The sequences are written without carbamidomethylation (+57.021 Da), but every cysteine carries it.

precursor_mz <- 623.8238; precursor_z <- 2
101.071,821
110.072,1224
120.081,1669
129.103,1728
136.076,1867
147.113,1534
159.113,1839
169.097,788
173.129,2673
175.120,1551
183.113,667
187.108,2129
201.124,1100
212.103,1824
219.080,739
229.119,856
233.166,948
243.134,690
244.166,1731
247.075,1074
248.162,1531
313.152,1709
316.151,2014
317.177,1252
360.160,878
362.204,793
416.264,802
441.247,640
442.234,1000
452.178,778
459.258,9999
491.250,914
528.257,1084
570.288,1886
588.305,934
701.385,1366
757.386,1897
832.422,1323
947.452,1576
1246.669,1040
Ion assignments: 129.103 = y1-H2O, 147.113 = y1, 159.113 = a2, 169.097 = b2-H2O, 173.129 = int(SI-CO), 183.113 = int(SI-H2O), 187.108 = b2, 201.124 = int(SI), 212.103 = int(PN), 219.080 = int(DM-CO), 229.119 = int(ID), 243.134 = int(LE), 247.075 = int(DM), 248.162 = y2, 313.152 = int(PNT), 316.151 = int(SID), 360.160 = int(IDM), 362.204 = y3, 441.247 = y4-H2O, 442.234 = y4-NH3, 459.258 = y4, 570.288 = y5-H2O, 588.305 = y5, 701.385 = y6, 832.422 = y7, 947.452 = y8
Putative IDs:
1) VSIDMLEPNTK (99%)
Mods: none | Chemical formula: C53H91N13O19S | From protein: Cyclic nucleotide-binding domain protein (FUT82_03975, A0A0B7GWG4) | Neutral mass: 1245.633 Da | Residues whose order the peaks leave open: V1-S2

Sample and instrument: Digestion enzyme: trypsin. Acquisition was done on Q Exactive.